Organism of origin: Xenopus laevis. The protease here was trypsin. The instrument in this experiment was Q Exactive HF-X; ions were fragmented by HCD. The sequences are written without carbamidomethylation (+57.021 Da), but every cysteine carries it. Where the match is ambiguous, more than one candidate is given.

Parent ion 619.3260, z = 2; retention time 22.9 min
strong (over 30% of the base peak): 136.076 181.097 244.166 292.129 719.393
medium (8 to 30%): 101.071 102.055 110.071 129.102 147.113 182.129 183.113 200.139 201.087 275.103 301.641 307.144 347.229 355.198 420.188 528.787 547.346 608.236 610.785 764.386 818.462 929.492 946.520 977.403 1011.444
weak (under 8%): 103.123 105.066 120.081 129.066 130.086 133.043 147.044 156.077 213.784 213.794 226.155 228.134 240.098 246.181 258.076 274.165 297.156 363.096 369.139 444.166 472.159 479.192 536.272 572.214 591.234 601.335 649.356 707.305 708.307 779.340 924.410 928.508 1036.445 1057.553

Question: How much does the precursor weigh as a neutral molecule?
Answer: Applying (m/z − 1.00728) × 2 yields 1236.637 Da.

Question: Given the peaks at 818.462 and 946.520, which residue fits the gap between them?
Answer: That is a gap of 128.058, so it matches glutamine (Q) (residue mass 128.059).

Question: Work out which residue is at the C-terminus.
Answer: Lysine, i.e. K.

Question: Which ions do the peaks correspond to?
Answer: 147.113 -> y1, 246.181 -> y2, 347.229 -> y3, 547.346 -> y5, 719.393 -> y7, 818.462 -> y8, 946.520 -> y9, 292.129 -> b2, 420.188 -> b3, 129.102 -> y1-H2O, 130.086 -> y1-NH3, 928.508 -> y9-H2O, 929.492 -> y9-NH3, 1057.553 -> y10-NH3, 528.787 -> y10-H2O++, 275.103 -> b2-NH3, 101.071 -> imm Q, 136.076 -> imm Y

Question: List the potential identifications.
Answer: YQQVGDSITVK (prob. 0.99)
Another precursor seems to contribute: QVSCDIYEPK/2 at m/z 619.79, with 228.134 -> b2, 244.166 -> y2, 536.272 -> y4, 649.356 -> y5, 764.386 -> y6, 924.410 -> y7, 1011.444 -> y8